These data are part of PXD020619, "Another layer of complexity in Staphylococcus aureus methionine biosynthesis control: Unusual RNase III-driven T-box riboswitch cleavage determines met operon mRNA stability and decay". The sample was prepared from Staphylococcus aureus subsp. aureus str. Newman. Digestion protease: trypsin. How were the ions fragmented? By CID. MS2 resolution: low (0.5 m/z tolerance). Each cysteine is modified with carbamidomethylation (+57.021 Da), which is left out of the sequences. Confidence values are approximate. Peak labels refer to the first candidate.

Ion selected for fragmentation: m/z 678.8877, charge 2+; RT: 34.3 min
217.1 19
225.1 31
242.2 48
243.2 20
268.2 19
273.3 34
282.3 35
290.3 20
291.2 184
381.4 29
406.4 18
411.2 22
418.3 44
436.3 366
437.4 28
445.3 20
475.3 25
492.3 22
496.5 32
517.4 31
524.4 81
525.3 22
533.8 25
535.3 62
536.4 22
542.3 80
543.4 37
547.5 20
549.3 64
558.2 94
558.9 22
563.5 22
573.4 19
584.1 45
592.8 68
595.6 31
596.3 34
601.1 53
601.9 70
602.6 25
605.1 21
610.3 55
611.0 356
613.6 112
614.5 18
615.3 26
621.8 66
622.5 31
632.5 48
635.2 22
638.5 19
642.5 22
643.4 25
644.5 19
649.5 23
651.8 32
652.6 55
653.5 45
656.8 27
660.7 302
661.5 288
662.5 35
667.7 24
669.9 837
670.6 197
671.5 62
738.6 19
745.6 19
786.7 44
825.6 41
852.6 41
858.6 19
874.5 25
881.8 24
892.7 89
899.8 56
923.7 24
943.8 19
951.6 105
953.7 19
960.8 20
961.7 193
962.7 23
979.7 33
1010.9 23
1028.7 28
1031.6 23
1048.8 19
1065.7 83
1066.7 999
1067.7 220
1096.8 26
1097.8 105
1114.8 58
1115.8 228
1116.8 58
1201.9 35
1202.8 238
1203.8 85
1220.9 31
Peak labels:
225.1: b2-NH3+
242.2: b2+
291.2: y2+
406.4: y3+
613.6: y10-H2O++
669.9: precursor-H2O++
786.7: y6+
852.6: b7+
951.6: b8+
1028.7: y8+
1066.7: b9+
1067.7: b9+ 13C
1097.8: y9-H2O+
1115.8: y9+
1116.8: y9+ 13C
1202.8: b10+
1203.8: b10+ 13C
Possible sequences:
1. LQSELDR(+10)VDK(+8)K(+8) (99%)
Calculated mass: 1355.7619 Da; Error: -0.8 ppm; Matched intensity: 43%; Backbone bonds with an ion: 7 of 10; Source protein: Valine--tRNA ligase (valS, A6QHJ8); Location: 825-835; Organism: Staphylococcus aureus; Neutral mass: 1355.761 Da; Residues whose order the peaks leave open: L1-Q2, E4-L5, D6-R7